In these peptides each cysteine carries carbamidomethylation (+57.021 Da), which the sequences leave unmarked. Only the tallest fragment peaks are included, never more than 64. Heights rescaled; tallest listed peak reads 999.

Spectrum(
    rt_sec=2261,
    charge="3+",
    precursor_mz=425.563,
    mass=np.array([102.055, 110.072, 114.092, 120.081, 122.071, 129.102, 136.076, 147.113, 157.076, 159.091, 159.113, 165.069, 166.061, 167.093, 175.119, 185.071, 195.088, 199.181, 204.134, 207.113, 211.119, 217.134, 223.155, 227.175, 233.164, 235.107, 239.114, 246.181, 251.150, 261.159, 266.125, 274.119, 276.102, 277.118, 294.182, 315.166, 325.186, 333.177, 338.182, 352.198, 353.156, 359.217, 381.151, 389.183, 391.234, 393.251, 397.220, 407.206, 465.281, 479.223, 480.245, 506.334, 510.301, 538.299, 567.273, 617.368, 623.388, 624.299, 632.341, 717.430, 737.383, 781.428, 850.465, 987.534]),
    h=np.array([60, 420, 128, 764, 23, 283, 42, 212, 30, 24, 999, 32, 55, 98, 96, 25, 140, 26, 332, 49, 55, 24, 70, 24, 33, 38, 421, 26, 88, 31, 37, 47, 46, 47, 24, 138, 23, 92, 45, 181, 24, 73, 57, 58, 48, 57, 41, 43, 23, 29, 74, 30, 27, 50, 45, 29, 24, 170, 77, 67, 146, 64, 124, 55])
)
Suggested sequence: SVTHLLGSFEGK
Confidence: high, 99%
Calculated monoisotopic mass: 1273.6667 Da
Matched intensity: 77%
Bond coverage: 9 of 11
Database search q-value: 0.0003
Measured neutral mass: 1273.667 Da
Fragment assignments: {"102.055": "immonium E", "110.072": "immonium H", "120.081": "immonium F", "129.102": "y_1-18", "147.113": "y_1", "159.113": "a_2", "167.093": "y_3^2+", "199.181": "internal LL-28", "204.134": "y_2", "207.113": "internal SF-28", "211.119": "internal TH-28", "223.155": "internal HL-28", "227.175": "internal LL", "235.107": "internal SF", "239.114": "internal TH", "251.150": "internal HL", "277.118": "internal FE", "315.166": "y_3-18", "333.177": "y_3", "338.182": "internal VTH", "352.198": "internal THL", "407.206": "b_4-18", "465.281": "internal THLL", "480.245": "y_4", "510.301": "a_5", "538.299": "b_5", "567.273": "y_5", "624.299": "y_6", "737.383": "y_7", "850.465": "y_8", "987.534": "y_9"}

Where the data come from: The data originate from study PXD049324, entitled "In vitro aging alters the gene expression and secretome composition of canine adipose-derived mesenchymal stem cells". Sample source (organism): Canis lupus familiaris. Sample conditions: strain: adipose-derived mesenchymal stem cells; material: secretome (conditioned culture medium); health: healthy donor; medium: serum-free DMEM low glucose, 48 h; extract: TCA/deoxycholate protein precipitation, trypsin digest. The protease used was trypsin. Instrument used: Q Exactive Plus.